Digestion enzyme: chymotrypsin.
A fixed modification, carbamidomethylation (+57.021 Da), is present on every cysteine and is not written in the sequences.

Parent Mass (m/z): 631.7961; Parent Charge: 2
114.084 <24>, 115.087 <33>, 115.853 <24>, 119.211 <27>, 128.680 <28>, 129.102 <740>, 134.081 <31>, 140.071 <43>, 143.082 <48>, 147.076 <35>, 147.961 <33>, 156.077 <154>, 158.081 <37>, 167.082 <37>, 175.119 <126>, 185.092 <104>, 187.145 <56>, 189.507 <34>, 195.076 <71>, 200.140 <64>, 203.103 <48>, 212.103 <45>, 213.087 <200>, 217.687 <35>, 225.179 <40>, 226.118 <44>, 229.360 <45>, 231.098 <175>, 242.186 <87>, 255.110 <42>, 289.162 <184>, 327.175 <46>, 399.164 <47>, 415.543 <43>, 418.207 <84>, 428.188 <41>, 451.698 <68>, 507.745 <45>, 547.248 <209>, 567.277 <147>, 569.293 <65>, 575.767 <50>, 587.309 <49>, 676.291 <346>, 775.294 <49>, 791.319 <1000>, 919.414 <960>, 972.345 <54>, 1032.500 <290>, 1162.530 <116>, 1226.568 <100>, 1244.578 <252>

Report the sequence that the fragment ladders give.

Converting the precursor at m/z 631.7961 (2+) to neutral mass gives 1261.578 Da.

y ions: C-terminus first, starting mass water plus a proton (19.018):
y1 175.119: +156.101 = R
y2 289.162: +114.043 = N
y3 418.207: +129.045 = E
y4 547.248: +129.041 = E
y5 676.291: +129.043 = E
y6 791.319: +115.028 = D
y7 919.414: +128.095 = K
y8 1032.500: +113.086 = L/I
What remains between the final y ion and the whole peptide (MH+)? 230.08 = a gap consistent with E + T

b ions, from the N-terminus, starting at a proton (1.007):
b2 231.098: +230.091 = a gap consistent with E + T, or M + V
b? 587.309: +356.211 = an unresolved gap

The steps fix <gap 230.091>LKDEEENR, where a mass stands for residues that they leave open. Leu and Ile weigh the same, so both are written L.

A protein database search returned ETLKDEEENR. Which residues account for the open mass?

Gap 230.091 -> ET (230.090)
The whole peptide comes to 1261.579 Da, against 1261.578 measured.

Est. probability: 99%
What each peak is:
791.319: y6
919.414: y7
676.291: y5
1032.500: y8
547.248: y4
213.087: b2-18
289.162: y2
231.098: b2
567.277: y9^2
175.119: y1
242.186: internal LK
418.207: y3
451.698: y7-17^2
569.293: b5-18
587.309: b5
203.103: a2
507.745: y8-18^2